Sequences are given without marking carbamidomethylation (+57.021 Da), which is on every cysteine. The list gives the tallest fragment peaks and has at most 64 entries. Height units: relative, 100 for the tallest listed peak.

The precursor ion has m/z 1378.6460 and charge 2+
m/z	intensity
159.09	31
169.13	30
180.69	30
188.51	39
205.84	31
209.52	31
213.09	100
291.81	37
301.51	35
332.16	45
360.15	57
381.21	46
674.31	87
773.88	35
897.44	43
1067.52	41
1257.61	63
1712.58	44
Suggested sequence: (+26.02)-DAFSNLPADDNSLISSSVSGSWVFSK
Estimated confidence: 35%
Assigned peaks:
ion	m/z
immonium W	159.09
b2	213.09
a3	332.16
b3	360.15
y3	381.21
b6	674.31
y8	897.44
y12	1257.61

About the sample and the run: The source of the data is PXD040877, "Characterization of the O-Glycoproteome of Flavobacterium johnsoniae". The analysed material came from Flavobacterium johnsoniae UW101. Recorded for this sample: strain: UW101; material: soluble fraction; extract: SDS-PAGE gel bands, trypsin digest. Cleaved with trypsin. The measurements were made on Orbitrap Fusion Lumos.